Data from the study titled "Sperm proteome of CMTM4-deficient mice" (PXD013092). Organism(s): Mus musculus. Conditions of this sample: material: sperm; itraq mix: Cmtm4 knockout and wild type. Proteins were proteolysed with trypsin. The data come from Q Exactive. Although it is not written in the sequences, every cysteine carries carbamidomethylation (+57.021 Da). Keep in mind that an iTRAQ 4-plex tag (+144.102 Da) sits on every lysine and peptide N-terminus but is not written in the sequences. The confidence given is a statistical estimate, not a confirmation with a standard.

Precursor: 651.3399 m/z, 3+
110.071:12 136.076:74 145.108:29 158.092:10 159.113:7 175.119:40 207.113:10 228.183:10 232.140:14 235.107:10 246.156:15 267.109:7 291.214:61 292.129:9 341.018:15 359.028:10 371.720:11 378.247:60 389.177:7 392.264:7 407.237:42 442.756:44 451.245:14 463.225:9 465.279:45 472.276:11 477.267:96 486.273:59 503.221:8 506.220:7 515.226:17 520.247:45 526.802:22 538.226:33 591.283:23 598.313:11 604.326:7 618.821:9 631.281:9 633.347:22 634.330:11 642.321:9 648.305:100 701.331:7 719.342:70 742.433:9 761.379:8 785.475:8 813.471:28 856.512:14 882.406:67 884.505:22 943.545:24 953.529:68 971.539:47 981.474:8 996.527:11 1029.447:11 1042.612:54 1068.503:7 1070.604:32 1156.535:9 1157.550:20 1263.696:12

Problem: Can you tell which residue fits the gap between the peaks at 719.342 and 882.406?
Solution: Peak-to-peak difference 163.064; matches tyrosine (Y), residue mass 163.063.

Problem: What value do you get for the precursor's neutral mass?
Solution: The m/z less the proton mass (1.00728), all multiplied by 3, is 1950.998 Da.

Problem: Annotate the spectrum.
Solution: imm(Y) at 136.076, cleaved tag at 145.108, y1-NH3 at 158.092, y1 at 175.119, internal YA-CO at 207.113, internal YA at 235.107, internal YAG at 292.129, b6^2 at 371.720, y4-NH3 at 389.177, b7^2 at 407.237, b8^2 at 442.756, y5 at 463.225, b9-H2O^2 at 477.267, b9^2 at 486.273, y6-NH3 at 503.221, y6 at 520.247, b10-H2O^2 at 526.802, y7 at 591.283, y8-NH3 at 631.281, y8 at 648.305, y9-H2O at 701.331, y9 at 719.342, b6 at 742.433, a7 at 785.475, b7 at 813.471, a8 at 856.512, y10 at 882.406, b8 at 884.505, a9 at 943.545, b9-H2O at 953.529, b9 at 971.539, y11 at 981.474, a10 at 1042.612, y12 at 1068.503, b10 at 1070.604

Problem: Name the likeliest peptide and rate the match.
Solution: VRPASSAASVYAGAGGSGSR (firm, 99%)